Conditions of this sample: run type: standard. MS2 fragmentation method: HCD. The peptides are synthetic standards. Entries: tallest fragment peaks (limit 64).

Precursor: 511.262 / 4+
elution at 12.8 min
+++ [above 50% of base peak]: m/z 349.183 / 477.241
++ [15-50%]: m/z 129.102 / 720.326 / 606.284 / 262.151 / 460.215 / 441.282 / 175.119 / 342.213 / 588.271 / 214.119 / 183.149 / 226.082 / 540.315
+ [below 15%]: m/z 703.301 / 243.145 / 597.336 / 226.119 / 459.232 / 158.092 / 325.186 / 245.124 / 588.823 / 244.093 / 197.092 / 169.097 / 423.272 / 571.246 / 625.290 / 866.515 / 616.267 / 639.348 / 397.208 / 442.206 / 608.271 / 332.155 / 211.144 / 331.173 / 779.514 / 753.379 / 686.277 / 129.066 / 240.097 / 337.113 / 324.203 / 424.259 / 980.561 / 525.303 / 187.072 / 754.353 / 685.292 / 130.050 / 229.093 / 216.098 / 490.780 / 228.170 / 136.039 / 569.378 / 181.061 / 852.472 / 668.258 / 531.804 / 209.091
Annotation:
mz,ion
349.183,y3
477.241,y4
720.326,y6
606.284,y5
262.151,y2
460.215,y4-NH3
441.282,b4
175.119,y1
342.213,b3
588.271,y5-H2O
214.119,b2
183.149,int. PI-CO
226.082,int. EN-H2O
540.315,b10++
703.301,y6-NH3
243.145,int. NK
597.336,b11++
459.232,y4-H2O
158.092,y1-NH3
325.186,b3-NH3
245.124,y2-NH3
588.823,b11-NH3++
244.093,int. EN
197.092,b2-NH3
423.272,b4-H2O
625.290,int. PIGENN
397.208,int. PIGE
332.155,y3-NH3
211.144,int. PI
331.173,y3-H2O
779.514,b7
324.203,b3-H2O
424.259,b4-NH3
187.072,int. GE
229.093,int. NN
216.098,int. QS
228.170,int. KV
569.378,b5
531.804,b10-NH3++
Peptide: VNKVKPIGENNENEQSSR
Match confidence: very strong, 99%
Modified residues: none
Intensity explained: 77%
Cleavages seen: 13 of 17
Neutral mass: 2041.019 Da